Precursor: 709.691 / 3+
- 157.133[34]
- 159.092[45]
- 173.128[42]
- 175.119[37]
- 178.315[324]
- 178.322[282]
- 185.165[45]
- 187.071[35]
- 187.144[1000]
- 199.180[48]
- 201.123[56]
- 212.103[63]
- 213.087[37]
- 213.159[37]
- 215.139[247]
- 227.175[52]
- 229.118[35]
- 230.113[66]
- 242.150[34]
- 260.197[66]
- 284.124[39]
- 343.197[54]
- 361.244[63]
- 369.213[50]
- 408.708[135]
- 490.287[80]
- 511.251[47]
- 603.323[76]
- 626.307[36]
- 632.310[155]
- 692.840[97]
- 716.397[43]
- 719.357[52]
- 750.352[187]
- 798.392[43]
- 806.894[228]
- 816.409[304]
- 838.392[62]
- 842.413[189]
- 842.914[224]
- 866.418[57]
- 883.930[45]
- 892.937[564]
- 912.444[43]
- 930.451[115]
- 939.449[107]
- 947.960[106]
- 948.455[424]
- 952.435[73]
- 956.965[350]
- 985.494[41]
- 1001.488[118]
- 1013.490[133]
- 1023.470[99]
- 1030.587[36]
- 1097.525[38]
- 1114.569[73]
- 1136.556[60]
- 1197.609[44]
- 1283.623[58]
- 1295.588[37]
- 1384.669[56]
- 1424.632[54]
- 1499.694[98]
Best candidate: no peptide assigned
Neutral mass: 2126.051 Da

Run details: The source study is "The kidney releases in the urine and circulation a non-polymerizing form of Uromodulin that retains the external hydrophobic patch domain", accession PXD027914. Protease: trypsin. Fragmentation method: HCD.